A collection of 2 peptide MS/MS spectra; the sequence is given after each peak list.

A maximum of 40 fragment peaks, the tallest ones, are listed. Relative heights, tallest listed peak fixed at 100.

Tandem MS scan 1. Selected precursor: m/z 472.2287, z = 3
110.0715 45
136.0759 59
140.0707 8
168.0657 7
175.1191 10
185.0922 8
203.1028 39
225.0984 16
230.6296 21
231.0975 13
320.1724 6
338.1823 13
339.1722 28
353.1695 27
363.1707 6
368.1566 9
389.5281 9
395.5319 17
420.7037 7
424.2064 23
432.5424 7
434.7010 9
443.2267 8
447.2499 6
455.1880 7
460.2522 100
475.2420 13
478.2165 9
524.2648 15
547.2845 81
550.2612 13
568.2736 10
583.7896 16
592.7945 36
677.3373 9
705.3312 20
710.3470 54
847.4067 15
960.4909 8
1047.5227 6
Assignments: y4+ = 460.25 | y5+ = 547.28 | immonium Y = 136.08 | y6+ = 710.35 | immonium H = 110.07 | a2+ = 203.10 | y10++ = 592.79 | b6++ = 353.17 | y7++ = 424.21 | y4++ = 230.63 | b6+ = 705.33 | y10+++ = 395.53 | y10-H2O++ = 583.79 | int(HS) = 225.10 | y9++ = 524.26 | y7+ = 847.41 | int(HSLH) = 475.24 | int(HSL) = 338.18 | b5-H2O+ = 550.26 | b2+ = 231.10 | y1+ = 175.12 | b5+ = 568.27 | b7++ = 434.70 | b3+ = 368.16 | a6+ = 677.34 | b8++ = 478.22 | y8+ = 960.49 | int(SP) = 185.09 | y4-NH3+ = 443.23 | b4+ = 455.19 | int(HSL-H2O) = 320.17 | y9+ = 1047.52
Candidates:
1. TEHSLHYSPTSR	99%
PTMs: none; Precursor mass error: +0.4 ppm

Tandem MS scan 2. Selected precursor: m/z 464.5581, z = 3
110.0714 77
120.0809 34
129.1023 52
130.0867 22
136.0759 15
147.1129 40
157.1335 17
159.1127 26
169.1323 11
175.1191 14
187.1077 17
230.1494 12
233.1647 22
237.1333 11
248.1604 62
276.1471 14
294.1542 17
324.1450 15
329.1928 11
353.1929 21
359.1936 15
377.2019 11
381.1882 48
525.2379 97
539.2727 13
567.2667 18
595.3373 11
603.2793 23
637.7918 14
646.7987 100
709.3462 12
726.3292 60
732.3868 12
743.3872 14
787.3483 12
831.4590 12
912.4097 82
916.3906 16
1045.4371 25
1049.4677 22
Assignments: y11++ = 646.80 | y8++ = 525.24 | y7+ = 912.41 | immonium H = 110.07 | y2+ = 248.16 | y6+ = 726.33 | y1-H2O+ = 129.10 | int(SGVH) = 381.19 | y1+ = 147.11 | a2+ = 159.11 | y10++ = 603.28 | y1-NH3+ = 130.09 | y8+ = 1049.47 | b2+ = 187.11 | int(GVH) = 294.15 | int(HW) = 324.15 | immonium Y = 136.08 | y3-H2O+ = 359.19 | y11-H2O++ = 637.79 | y2-H2O+ = 230.15 | int(VH) = 237.13 | y3+ = 377.20
Candidates:
1. VSGVHWGYEETK	99%
PTMs: none; Precursor mass error: +0.5 ppm

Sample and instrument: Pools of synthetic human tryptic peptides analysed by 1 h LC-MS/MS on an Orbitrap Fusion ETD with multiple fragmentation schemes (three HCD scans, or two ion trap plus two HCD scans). Fragmentation method: HCD. Material: synthetic peptides.